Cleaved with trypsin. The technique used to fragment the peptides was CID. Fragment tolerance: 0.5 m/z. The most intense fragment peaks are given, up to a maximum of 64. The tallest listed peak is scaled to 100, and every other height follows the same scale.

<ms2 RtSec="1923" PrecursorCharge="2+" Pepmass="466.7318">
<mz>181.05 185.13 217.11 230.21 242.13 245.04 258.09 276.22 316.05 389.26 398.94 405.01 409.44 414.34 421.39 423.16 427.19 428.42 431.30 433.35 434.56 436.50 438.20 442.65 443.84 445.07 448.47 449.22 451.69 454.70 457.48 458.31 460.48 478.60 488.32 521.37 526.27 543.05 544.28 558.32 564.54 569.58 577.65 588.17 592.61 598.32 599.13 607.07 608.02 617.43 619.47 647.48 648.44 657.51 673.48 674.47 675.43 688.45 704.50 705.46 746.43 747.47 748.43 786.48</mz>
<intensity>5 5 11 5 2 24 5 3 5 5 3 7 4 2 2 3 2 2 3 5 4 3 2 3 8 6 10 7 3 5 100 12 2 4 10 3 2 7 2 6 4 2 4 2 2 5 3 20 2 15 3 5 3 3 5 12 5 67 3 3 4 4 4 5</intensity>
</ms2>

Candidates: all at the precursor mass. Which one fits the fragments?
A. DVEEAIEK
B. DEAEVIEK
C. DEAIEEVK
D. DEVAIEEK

Candidate B, DEAEVIEK. How many b and y ions does each candidate match? 8 for A, 12 for B, 7 for C and 7 for D.

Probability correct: 0.99
Fragment annotation: 457.48 = prec-H2O++, 688.45 = y6, 245.04 = b2, 617.43 = y5, 217.11 = a2, 488.32 = y4, 786.48 = b7, 389.26 = y3, 316.05 = b3, 276.22 = y2, 427.19 = b4-H2O, 526.27 = b5-H2O